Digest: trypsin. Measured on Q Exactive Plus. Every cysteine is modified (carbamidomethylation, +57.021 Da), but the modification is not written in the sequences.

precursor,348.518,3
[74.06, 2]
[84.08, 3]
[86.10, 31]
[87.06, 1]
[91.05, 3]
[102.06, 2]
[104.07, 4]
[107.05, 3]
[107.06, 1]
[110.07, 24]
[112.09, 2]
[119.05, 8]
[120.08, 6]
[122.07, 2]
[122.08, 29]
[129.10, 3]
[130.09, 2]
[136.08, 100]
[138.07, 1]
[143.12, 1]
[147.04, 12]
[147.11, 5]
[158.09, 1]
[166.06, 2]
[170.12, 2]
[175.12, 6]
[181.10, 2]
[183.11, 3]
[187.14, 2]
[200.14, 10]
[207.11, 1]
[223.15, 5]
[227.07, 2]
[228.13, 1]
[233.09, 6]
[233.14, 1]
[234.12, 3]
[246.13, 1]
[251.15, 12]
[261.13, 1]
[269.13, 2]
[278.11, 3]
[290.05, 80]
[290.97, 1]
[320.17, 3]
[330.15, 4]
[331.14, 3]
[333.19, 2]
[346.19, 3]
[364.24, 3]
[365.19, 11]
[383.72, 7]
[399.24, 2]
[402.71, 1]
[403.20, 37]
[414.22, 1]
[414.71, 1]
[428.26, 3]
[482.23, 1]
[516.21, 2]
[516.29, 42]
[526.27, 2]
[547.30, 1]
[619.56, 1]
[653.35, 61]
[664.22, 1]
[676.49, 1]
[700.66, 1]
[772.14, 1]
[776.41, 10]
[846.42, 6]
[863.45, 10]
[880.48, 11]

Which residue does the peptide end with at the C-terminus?
Arginine, written R.

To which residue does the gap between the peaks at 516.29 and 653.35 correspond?
They sit 137.06 apart, and that matches histidine (H) (residue mass 137.06).

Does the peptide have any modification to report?
Negative.

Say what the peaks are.
  175.12 y1
  346.19 y3
  403.20 y4
  516.29 y5
  653.35 y6
  383.72 y7++
  880.48 y8
  278.11 b2
  158.09 y1-NH3
  863.45 y8-NH3
  200.14 internal-NL-CO
  223.15 internal-LH-CO
  228.13 internal-NL
  251.15 internal-LH
  364.24 internal-LHL
  365.19 internal-NLH
  86.10 L/I immonium
  87.06 N immonium
  110.07 H immonium
  112.09 R-NH3 immonium
  136.08 Y immonium

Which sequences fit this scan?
{"YNLHLGGNR": 0.99}

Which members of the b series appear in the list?
b2.